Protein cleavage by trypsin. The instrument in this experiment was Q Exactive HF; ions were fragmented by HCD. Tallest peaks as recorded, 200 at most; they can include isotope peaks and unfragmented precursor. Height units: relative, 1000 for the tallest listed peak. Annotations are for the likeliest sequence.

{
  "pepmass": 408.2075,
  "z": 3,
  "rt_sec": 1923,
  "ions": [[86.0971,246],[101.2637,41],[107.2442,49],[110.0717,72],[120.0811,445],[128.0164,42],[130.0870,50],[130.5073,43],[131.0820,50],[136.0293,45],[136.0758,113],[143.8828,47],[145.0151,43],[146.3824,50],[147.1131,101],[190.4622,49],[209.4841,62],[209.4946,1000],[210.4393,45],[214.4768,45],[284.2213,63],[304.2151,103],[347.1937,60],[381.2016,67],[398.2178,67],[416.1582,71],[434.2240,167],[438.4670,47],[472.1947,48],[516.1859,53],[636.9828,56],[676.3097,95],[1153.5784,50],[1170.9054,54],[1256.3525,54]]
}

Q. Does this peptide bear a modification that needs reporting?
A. The answer is no.

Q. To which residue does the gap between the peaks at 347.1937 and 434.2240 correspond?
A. Taking the difference yields 87.0303, in agreement with serine (S), residue mass 87.0320.

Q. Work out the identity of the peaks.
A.
147.11,y1
347.19,y3
434.22,y4
398.22,b3
676.31,b5
130.09,y1-17
416.16,int. HYD
86.10,Imm-L/I
110.07,Imm-H
120.08,Imm-F
136.08,Imm-Y

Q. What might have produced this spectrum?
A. FLHYDISAEK
How sure: very strong

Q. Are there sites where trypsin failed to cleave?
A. No.